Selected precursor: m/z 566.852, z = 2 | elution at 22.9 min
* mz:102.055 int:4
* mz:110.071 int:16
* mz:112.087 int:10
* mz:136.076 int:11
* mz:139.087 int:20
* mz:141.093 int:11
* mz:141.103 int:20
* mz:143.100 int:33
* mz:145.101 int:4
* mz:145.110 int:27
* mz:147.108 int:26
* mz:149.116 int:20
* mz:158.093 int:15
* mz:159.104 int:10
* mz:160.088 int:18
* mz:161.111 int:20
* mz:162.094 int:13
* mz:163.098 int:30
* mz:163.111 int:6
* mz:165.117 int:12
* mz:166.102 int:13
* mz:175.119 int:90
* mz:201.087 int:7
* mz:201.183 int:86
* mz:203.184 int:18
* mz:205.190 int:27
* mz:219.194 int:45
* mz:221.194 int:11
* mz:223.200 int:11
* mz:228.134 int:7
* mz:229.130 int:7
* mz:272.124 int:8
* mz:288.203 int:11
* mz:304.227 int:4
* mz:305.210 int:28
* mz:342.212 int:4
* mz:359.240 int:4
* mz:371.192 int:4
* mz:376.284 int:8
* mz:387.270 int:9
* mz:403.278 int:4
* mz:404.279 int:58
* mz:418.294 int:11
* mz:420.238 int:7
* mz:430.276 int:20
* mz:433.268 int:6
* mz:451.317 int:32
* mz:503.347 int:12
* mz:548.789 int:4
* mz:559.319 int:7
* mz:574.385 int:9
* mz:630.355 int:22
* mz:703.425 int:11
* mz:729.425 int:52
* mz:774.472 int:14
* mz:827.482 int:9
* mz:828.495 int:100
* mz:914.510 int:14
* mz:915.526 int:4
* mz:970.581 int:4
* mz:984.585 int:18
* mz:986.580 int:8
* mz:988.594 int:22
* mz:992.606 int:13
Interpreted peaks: 175.119 y(1) +R; 359.240 y(3) +LA; 430.276 y(4) +A; 559.319 y(5) +E; 630.355 y(6) +A; 729.425 y(7) +V; 404.279 b(1) +(itraq8)-V; 503.347 b(2) +V; 574.385 b(3) +A; 703.425 b(4) +E; 774.472 b(5) +A; 158.093 y(1)-NH3; 229.130 y(2)-NH3; 342.212 y(3)-NH3; 376.284 a(1); 272.124 AEA internal; 371.192 VAEA internal; 102.055 Imm-E; 112.087 Imm-R-NH3; 305.210 tag ion
Best match: (itraq8)-VVAEALAR
Assignment confidence: 0.99
Mods: an iTRAQ 8-plex tag on the N-terminus
Formula: C43[13C]7H89N14[15N]O14
Theoretical neutral mass: 1131.6919 Da
Explained intensity: 33%
Bonds covered: 6 of 7
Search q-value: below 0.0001
Residues the ladder does not order: L6-A7

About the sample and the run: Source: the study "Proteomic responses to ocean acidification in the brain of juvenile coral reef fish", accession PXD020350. The material is from Acanthochromis polyacanthus. Sample conditions: material: whole brain; time: juvenile, 5 weeks old; extract: protein, tryptic peptides, SCX fractionated; mixed channels: control and elevated CO2 (short-term, long-term, inter-generational) for sensitive and tolerant parental phenotypes. The enzyme used for digestion was trypsin. Data acquired on Q Exactive HF.